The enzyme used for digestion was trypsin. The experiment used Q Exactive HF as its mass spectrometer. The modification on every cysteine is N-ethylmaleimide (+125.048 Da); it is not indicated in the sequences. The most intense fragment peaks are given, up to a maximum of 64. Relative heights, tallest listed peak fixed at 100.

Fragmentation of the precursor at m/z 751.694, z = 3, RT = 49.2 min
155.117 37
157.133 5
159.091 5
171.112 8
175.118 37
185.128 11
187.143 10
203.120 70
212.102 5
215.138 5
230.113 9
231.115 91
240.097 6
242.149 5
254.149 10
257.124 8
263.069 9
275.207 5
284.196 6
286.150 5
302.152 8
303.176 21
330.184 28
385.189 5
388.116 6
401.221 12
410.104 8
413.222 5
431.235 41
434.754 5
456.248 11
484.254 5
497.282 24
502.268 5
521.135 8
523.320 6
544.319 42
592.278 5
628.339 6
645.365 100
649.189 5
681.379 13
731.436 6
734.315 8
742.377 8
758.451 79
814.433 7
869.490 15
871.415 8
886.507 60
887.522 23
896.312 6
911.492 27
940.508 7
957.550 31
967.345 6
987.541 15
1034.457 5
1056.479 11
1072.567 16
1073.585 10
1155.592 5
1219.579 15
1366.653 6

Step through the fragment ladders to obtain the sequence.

Precursor m/z 751.694 at 3+ works out to 2252.060 Da neutral mass.

The y ions, taken from the C-terminus, build up from water plus a proton (19.018):
y1 175.118: +156.100 = R
y2 303.176: +128.058 = Q
y3 431.235: +128.059 = Q
y4 544.319: +113.084 = L/I
y5 645.365: +101.046 = T
y6 758.451: +113.086 = L/I
y7 886.507: +128.056 = Q
y8 957.550: +71.043 = A
y9 1072.567: +115.017 = D
y11 1366.653: +294.086 = maybe F + M(+15.99), or M + Y, or M(+15.99) + M(+15.99); order not shown
Difference between MH+ and the last y ion: 886.41 = a gap of unknown composition

Reading the b ions from the N-terminus, with a proton (1.007) as the start:
b2 231.115: +230.108 = maybe E + T, or M + V; order not shown
b3 330.184: +99.069 = V
b4 401.221: +71.037 = A
b5 502.268: +101.047 = T
b(n) 1034.457: +532.189 = a gap of unknown composition

b 502.268 plus y 1366.653 differs from the neutral mass plus two protons by 385.15 = a gap of unknown composition
b 1034.457 plus y 1366.653 differs from the neutral mass plus two protons by 147.04 = M(+15.99)
b 1034.457 plus y 1072.567 differs from the neutral mass plus two protons by 147.05 = M(+15.99)

These singly charged ions give only part of the sequence: [230.108 Da]VAT[385.15 Da]M[Oxidation]M[Oxidation]DAQLTLQQR. L stands for leucine or isoleucine, which have the same mass.

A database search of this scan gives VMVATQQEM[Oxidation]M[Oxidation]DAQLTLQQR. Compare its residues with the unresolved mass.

230.108: VM, 230.109 by calculation
385.15: QQE, 385.160 by calculation
The whole peptide comes to 2252.060 Da, against 2252.060 measured.

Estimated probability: 99%
Ion assignments:
| m/z | ion |
|---|---|
| 171.112 | int(VA) |
| 175.118 | y1 |
| 187.143 | int(LT-28) |
| 203.120 | a2 |
| 212.102 | int(TQ-18) |
| 215.138 | int(LT) |
| 230.113 | int(TQ) |
| 231.115 | b2 |
| 242.149 | int(QL) |
| 257.124 | int(QQ) |
| 263.069 | int(M[Oxidation]D) |
| 286.150 | y2-17 |
| 302.152 | int(MVA) |
| 303.176 | y2 |
| 330.184 | b3 |
| 401.221 | b4 |
| 410.104 | int(M[Oxidation]M[Oxidation]D) |
| 413.222 | y3-18 |
| 431.235 | y3 |
| 434.754 | y7-18^2 |
| 484.254 | b5-18 |
| 502.268 | b5 |
| 544.319 | y4 |
| 628.339 | y5-17 |
| 645.365 | y5 |
| 758.451 | y6 |
| 886.507 | y7 |
| 957.550 | y8 |
| 1034.457 | b9 |
| 1072.567 | y9 |
| 1366.653 | y11 |